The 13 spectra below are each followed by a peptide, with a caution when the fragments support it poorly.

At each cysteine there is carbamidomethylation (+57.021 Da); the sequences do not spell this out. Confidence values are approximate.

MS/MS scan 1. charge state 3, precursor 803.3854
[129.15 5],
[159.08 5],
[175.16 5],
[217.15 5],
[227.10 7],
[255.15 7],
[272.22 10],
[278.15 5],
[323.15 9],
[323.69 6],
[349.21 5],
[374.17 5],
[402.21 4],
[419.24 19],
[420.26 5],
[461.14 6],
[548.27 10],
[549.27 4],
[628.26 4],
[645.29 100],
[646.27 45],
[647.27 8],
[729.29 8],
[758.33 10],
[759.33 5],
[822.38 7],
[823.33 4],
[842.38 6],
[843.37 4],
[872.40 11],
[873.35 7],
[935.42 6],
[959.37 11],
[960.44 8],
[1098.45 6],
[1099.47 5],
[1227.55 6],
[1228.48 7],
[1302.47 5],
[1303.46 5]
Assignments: 159.08 -> imm(W), 175.16 -> y1, 255.15 -> y2-17, 272.22 -> b5^2 or y2, 323.15 -> y5^2, 402.21 -> y3-17, 419.24 -> y3, 420.26 -> y3 M+1, 548.27 -> y4, 549.27 -> y4 M+1, 628.26 -> y5-17, 645.29 -> y5, 646.27 -> y5 M+1, 729.29 -> b6, 758.33 -> y6, 759.33 -> y6 M+1, 842.38 -> b7, 843.37 -> b7 M+1, 872.40 -> y7, 959.37 -> y8, 960.44 -> y8 M+1, 1302.47 -> b11, 1303.46 -> b11 M+1
Peptide call: LKDEGWLSEEDFSNIPEFPR (very strong, 99%)
Theoretical neutral mass: 2407.1332 Da
Precursor error: +0.5 ppm
Residues the ladder does not order: L1-W6, S8-D11, F18-P19

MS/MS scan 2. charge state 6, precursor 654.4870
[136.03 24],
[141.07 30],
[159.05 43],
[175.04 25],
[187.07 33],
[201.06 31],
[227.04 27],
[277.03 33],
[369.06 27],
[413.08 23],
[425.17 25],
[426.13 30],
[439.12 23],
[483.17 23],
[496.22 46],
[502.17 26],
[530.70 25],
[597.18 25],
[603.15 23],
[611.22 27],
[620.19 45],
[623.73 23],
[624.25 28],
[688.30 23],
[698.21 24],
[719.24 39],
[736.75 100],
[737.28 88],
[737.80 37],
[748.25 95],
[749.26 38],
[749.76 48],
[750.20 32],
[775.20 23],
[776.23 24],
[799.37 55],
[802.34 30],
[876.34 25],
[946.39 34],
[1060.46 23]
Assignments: 159.05 -> imm(W), 175.04 -> y1, 201.06 -> b2, 369.06 -> b3-18, 425.17 -> y3, 439.12 -> y7^2, 483.17 -> b4-17, 496.22 -> y4, 530.70 -> y9^2, 597.18 -> b5-18, 611.22 -> y5, 623.73 -> y11^2, 688.30 -> y12^2, 736.75 -> y13^2, 748.25 -> y6, 749.26 -> y6 M+1, 749.76 -> y21^3, 876.34 -> y7, 1060.46 -> y9
Peptide call: EAWLDQVTIPATNVHPMETGSGDPEADALKHDAHLR (strong, 90%)
Theoretical neutral mass: 3920.8752 Da
Precursor error: +0.8 ppm
Residues the ladder does not order: E1-A2, W3-H15, P16-D23, A26-D27, A28-L29, H34-L35

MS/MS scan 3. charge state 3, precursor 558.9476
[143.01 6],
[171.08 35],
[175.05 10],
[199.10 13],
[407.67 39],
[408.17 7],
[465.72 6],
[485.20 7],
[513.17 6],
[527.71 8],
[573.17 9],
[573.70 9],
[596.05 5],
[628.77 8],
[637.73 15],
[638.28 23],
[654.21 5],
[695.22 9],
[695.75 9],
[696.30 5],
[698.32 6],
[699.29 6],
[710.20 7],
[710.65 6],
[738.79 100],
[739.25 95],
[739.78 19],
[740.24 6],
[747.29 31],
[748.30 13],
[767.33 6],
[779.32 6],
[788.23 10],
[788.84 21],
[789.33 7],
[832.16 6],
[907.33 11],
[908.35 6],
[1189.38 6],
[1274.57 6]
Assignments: 171.08 -> a2, 175.05 -> y1, 199.10 -> b2, 407.67 -> y7^2, 465.72 -> y8^2, 573.70 -> y10^2, 628.77 -> y11-18^2, 638.28 -> y11^2, 695.22 -> y12^2, 698.32 -> y6-17, 738.79 -> y13^2, 779.32 -> y14-18^2, 788.84 -> y14^2, 1274.57 -> y11
Peptide call: VVSDESEDVRAEALR (very strong, 99%)
Theoretical neutral mass: 1673.8220 Da
Precursor error: -0.6 ppm
Residues the ladder does not order: S6-E7, V9-L14

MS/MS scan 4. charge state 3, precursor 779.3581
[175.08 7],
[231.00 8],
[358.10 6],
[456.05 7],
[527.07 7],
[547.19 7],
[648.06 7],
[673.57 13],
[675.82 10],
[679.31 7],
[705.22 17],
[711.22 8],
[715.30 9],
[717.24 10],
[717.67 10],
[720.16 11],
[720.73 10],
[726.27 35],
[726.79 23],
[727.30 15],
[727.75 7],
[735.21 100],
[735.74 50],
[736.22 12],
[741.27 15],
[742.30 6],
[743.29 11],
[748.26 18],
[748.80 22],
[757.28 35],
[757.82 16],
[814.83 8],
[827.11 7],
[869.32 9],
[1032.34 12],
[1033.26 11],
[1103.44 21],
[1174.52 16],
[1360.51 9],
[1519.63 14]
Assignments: 231.00 -> b2, 456.05 -> b4-17, 527.07 -> b5-17, 547.19 -> y5, 735.21 -> y20-18^3, 741.27 -> y7, 742.30 -> y7 M+1, 827.11 -> b15^2, 869.32 -> y8, 1032.34 -> y9, 1103.44 -> y10, 1174.52 -> y11, 1360.51 -> y12
Peptide call: DDNQATALM[+15.9949]WAAYQGHTEAVK (strong, 90%)
Theoretical neutral mass: 2335.0539 Da
Precursor error: -0.6 ppm
Residues the ladder does not order: N3-M9, T17-K21

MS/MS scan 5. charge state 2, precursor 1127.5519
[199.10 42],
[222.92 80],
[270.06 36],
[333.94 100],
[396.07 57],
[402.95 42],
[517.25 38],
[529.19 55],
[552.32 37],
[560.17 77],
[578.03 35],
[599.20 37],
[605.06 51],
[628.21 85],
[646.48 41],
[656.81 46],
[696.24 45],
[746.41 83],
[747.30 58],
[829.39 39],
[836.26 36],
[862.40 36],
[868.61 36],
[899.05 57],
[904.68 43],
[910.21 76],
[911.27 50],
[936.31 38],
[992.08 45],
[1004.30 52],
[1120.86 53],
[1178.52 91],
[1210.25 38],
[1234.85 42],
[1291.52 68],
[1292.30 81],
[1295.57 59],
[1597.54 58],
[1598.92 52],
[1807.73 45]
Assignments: 333.94 -> b2, 560.17 -> y5, 646.48 -> y12^2, 746.41 -> y7, 1178.52 -> y11, 1291.52 -> y12
Peptide call: M[+15.9949]WNPIAYALGFIDADNISAR (strong, 90%)
Theoretical neutral mass: 2253.0888 Da
Precursor error: +0.2 ppm
Residues the ladder does not order: M1-W2, N3-A8, G10-D13, A14-D15, N16-R20

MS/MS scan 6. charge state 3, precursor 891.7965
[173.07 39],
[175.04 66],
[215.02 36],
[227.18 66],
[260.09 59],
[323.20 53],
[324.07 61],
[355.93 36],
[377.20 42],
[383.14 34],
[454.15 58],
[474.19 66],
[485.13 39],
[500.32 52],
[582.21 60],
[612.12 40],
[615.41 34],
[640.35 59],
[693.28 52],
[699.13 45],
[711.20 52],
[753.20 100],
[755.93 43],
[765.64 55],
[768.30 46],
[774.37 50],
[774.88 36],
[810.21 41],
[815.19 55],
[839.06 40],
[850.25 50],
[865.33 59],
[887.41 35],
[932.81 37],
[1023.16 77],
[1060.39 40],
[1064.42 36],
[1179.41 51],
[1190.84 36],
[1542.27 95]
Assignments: 175.04 -> y1, 260.09 -> b3, 474.19 -> y4 or b5, 768.30 -> b9-18, 774.37 -> y14^2, 865.33 -> y7, 1064.42 -> y9
Peptide call: SATITGSPAPGVSLGEALQALYDLADR (weak, 60%)

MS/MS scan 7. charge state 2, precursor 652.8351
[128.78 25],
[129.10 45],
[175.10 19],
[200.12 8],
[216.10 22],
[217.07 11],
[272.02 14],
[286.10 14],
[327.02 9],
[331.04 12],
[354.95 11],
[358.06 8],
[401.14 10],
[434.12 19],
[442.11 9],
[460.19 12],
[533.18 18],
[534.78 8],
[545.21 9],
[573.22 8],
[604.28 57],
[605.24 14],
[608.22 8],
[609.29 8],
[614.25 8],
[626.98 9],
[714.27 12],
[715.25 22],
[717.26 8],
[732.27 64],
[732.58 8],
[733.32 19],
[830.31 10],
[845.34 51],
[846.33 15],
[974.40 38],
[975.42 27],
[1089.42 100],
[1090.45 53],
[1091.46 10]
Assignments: 175.10 -> y1, 216.10 -> b2, 286.10 -> y2-17, 331.04 -> b3, 434.12 -> y3, 442.11 -> b4-18, 460.19 -> b4, 533.18 -> y4, 545.21 -> y9^2 or a5, 573.22 -> b5, 604.28 -> y5, 605.24 -> y5 M+1, 714.27 -> y6-18, 715.25 -> y6-17, 732.27 -> y6, 845.34 -> y7, 846.33 -> y7 M+1, 974.40 -> y8, 975.42 -> y8 M+1, 1089.42 -> y9, 1090.45 -> y9 M+1
Peptide call: SKDELQAVMQR (very strong, 99%)
Theoretical neutral mass: 1303.6554 Da
Precursor error: +0.2 ppm
Residues the ladder does not order: S1-K2, M9-Q10

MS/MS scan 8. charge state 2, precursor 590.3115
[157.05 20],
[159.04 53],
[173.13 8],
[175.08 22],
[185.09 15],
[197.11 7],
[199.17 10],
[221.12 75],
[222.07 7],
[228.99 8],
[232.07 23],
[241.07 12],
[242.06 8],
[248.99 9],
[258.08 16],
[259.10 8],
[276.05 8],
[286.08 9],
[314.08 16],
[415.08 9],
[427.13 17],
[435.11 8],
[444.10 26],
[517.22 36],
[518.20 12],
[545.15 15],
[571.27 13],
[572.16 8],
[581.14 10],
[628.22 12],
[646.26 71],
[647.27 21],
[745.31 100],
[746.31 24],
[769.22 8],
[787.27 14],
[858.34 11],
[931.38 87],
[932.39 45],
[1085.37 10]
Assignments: 157.05 -> y1-18, 159.04 -> imm(W), 175.08 -> y1, 221.12 -> a2, 248.99 -> b2, 258.08 -> y2-18, 276.05 -> y2, 435.11 -> b3, 517.22 -> y4, 518.20 -> y4 M+1, 581.14 -> prec-18^2, 628.22 -> y5-18, 646.26 -> y5, 647.27 -> y5 M+1, 745.31 -> y6, 746.31 -> y6 M+1, 931.38 -> y7, 932.39 -> y7 M+1
Peptide call: TFWVELQTR (very strong, 99%)
Theoretical neutral mass: 1178.6084 Da
Precursor error: +0.0 ppm
Residues the ladder does not order: T1-F2, L6-Q7

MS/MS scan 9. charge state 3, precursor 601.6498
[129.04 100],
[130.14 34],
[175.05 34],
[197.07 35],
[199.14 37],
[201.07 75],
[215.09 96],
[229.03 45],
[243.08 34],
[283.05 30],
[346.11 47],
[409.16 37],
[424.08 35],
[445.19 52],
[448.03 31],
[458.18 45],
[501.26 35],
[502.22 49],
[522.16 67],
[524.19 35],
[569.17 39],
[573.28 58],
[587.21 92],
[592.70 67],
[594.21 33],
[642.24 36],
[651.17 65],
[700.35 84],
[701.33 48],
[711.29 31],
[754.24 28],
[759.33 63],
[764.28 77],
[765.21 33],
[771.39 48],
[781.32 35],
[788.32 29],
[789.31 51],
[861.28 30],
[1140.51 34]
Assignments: 175.05 -> y1, 215.09 -> a2, 243.08 -> b2, 409.16 -> y3, 445.19 -> y12^3, 522.16 -> y4, 651.17 -> y5, 764.28 -> y6, 765.21 -> y6 M+1, 771.39 -> b14^2, 781.32 -> y14^2
Peptide call: ELVEKPANSALELM[+15.9949]SR (strong, 90%)
Theoretical neutral mass: 1801.9244 Da
Precursor error: +1.8 ppm
Residues the ladder does not order: E1-L2, V3-E4, K5-A10

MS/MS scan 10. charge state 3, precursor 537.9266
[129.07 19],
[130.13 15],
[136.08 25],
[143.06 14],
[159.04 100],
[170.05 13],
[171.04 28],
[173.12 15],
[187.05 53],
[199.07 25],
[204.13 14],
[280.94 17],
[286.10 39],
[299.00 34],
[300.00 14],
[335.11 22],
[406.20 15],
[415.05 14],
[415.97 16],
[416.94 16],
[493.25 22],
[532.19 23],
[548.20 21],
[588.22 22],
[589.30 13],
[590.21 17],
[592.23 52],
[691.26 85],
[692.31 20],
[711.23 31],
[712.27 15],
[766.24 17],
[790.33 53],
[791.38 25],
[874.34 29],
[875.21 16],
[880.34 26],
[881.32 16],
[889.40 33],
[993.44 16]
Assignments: 129.07 -> y1-18, 159.04 -> imm(W), 171.04 -> b2-18, 286.10 -> b3-18, 415.05 -> b4-18 or b7-18^2, 532.19 -> prec-18^3, 590.21 -> y9^2, 766.24 -> y6, 880.34 -> y7, 881.32 -> y7 M+1, 993.44 -> y8
Peptide call: STDEWLNSQEFKK (strong, 90%)
Theoretical neutral mass: 1610.7577 Da
Precursor error: +0.2 ppm
Residues the ladder does not order: S1-E4, S8-K13

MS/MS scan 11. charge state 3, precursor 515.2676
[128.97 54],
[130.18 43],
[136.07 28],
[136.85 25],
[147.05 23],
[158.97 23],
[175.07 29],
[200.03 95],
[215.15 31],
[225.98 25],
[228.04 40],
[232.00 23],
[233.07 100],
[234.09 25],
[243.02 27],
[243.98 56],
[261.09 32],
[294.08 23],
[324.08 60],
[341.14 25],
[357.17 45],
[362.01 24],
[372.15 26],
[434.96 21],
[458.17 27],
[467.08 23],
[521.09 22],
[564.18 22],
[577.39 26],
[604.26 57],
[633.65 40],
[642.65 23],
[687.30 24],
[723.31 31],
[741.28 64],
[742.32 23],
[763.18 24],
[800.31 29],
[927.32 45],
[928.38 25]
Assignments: 128.97 -> y1-18, 147.05 -> y1, 158.97 -> imm(W), 233.07 -> a2, 243.02 -> b2-18, 261.09 -> b2, 362.01 -> a3 or y6-18^2, 372.15 -> b3-18 or y3-17, 521.09 -> b8^2 or y8^2, 604.26 -> y5, 642.65 -> y10^2, 741.28 -> y6, 742.32 -> y6 M+1, 927.32 -> y7, 928.38 -> y7 M+1
Peptide call: FLENIWHTNIEK (very strong, 99%)
Theoretical neutral mass: 1542.7831 Da
Precursor error: -1.4 ppm
Residues the ladder does not order: F1-L2, E3-I5, T8-E11

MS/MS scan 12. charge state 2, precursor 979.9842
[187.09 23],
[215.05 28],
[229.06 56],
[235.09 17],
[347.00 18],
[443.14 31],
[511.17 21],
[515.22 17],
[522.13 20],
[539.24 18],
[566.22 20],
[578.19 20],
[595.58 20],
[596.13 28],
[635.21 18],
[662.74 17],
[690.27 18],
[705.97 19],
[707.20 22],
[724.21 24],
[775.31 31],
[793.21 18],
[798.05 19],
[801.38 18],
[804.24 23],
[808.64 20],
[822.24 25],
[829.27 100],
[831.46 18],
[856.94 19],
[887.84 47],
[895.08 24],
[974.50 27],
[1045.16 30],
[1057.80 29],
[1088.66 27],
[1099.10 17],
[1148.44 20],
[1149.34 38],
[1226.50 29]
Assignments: 187.09 -> a2, 215.05 -> b2, 443.14 -> b4, 522.13 -> y4-17, 539.24 -> b5-17 or y4, 578.19 -> y5-18, 596.13 -> y5, 707.20 -> y6-17, 724.21 -> y6, 974.50 -> b9, 1148.44 -> y9
Peptide call: TLNNIGVVYFNQGNYDK (strong, 90%)
Theoretical neutral mass: 1957.9534 Da
Precursor error: +0.2 ppm
Residues the ladder does not order: T1-L2, I5-V8, F10-N11, G13-K17

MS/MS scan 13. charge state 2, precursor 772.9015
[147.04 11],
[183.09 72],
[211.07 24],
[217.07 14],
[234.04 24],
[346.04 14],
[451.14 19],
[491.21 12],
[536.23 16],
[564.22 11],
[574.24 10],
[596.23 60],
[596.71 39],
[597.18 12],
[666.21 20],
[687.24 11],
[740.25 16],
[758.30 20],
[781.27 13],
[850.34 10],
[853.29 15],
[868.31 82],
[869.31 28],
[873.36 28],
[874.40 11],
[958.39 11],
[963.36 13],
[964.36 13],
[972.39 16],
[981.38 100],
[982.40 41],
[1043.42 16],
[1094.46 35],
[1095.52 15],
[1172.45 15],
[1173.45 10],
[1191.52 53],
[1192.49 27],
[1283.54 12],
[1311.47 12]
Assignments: 147.04 -> y1, 217.07 -> y2-17, 234.04 -> y2, 346.04 -> y3-17, 451.14 -> b4, 491.21 -> y8^2, 536.23 -> a5, 564.22 -> b5, 596.23 -> y10^2, 666.21 -> y5, 781.27 -> y6, 850.34 -> y7-18, 868.31 -> y7, 869.31 -> y7 M+1, 963.36 -> y8-18, 981.38 -> y8, 982.40 -> y8 M+1, 1094.46 -> y9, 1095.52 -> y9 M+1, 1191.52 -> y10, 1192.49 -> y10 M+1, 1283.54 -> a11, 1311.47 -> b11
Peptide call: [-17.0265]-QELPILSDRFESK (very strong, 99%)
Theoretical neutral mass: 1543.7882 Da
Precursor error: +0.1 ppm
Residues the ladder does not order: Q1-L3, R9-E11

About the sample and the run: Species of origin: Trichodesmium erythraeum IMS101. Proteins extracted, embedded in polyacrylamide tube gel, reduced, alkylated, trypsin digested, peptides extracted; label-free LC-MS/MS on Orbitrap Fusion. Conditions of this sample: strain: IMS101. Protease: trypsin. Analysis was carried out on Orbitrap Fusion. Expect fragment mass errors of up to 0.5 m/z.